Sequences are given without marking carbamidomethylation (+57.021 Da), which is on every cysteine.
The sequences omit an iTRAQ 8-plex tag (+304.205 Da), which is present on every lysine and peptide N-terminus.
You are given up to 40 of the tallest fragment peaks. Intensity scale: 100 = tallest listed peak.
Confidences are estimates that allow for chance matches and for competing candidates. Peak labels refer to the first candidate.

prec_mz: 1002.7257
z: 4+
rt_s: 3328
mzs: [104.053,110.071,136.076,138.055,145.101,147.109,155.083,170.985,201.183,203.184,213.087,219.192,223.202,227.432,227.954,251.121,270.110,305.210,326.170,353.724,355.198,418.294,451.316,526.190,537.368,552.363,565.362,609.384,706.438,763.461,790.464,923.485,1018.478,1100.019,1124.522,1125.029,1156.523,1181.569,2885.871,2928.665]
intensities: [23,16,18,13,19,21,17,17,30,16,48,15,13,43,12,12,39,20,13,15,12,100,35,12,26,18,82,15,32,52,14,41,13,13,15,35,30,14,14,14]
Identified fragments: {"104.053": "imm. M", "110.071": "imm. H", "136.076": "imm. Y", "155.083": "GP internal", "213.087": "PD internal", "270.110": "GPD internal", "305.210": "intact tag", "326.170": "PDI internal", "353.724": "y4++", "418.294": "b1", "451.316": "y1", "537.368": "a2", "552.363": "y2", "565.362": "b2", "609.384": "y3", "706.438": "y4", "763.461": "y5", "790.464": "b5", "923.485": "y6", "1156.523": "b18++"}
Suggested sequence: LFPAGLDQTDM(+15.99)HGDSEYNIMFGPDICGPGTK (0.80) / LFPAGLDQTDMHGDSEYNIM(+15.99)FGPDICGPGTK (0.10)
The peaks do not settle the modification site.

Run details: Derived from Capra hircus. Conditions of this sample: strain: Anhui white goat; material: ovary; itraq mix: prepubertal and pubertal ovaries. Protein digestion was performed with trypsin. Source instrument: Q Exactive HF.